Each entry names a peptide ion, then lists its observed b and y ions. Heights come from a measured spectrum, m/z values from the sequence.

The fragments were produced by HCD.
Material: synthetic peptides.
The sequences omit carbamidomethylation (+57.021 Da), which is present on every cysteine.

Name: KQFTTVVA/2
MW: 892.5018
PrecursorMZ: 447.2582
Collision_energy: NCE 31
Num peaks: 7
189.1234 53 y2
257.1608 4 b2
404.2292 7 b3
505.2769 7 b4
606.3246 41 b5
705.3930 100 b6
804.4614 7 b7

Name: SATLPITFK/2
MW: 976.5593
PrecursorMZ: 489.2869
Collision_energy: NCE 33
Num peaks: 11
147.1128 9 y1
159.0764 23 b2
260.1241 19 b3
294.1812 18 y2
303.1865 14 y5++
359.7285 1 y6++
395.2289 31 y3
508.3130 7 y4
605.3657 100 y5
718.4498 13 y6
819.4974 23 y7

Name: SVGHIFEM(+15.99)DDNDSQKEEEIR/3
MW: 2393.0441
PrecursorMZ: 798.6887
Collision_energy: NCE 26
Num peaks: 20
175.1190 15 y1
288.2030 46 y2
381.1881 62 b4
494.2722 62 b5
509.7618 31 y8++
546.2882 15 y4
624.2968 31 y10++
641.3406 15 b6
675.3308 31 y5
681.8102 23 y11++
770.3832 15 b7
803.4258 23 y6
812.8414 23 y13++
877.3627 15 y14++
950.8969 100 y15++
1007.4389 54 y16++
1018.5164 8 y8
1053.9315 15 b18++
1104.4791 23 y18++
1147.4724 8 b10

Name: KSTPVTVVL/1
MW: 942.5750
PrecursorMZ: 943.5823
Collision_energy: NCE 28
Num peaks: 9
231.1703 4 y2
317.1819 4 b3
431.2864 3 y4
513.3031 22 b5
614.3508 20 b6
627.4076 34 y6
713.4192 100 b7
728.4553 6 y7
812.4876 92 b8

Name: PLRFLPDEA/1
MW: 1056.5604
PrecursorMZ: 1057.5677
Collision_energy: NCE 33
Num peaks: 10
211.1441 6 b2
367.2452 21 b3
431.1772 14 y4
514.3137 9 b4
544.2613 4 y5
627.3977 15 b5
839.4774 100 b7
847.4308 4 y7
960.5149 2 y8
968.5200 15 b8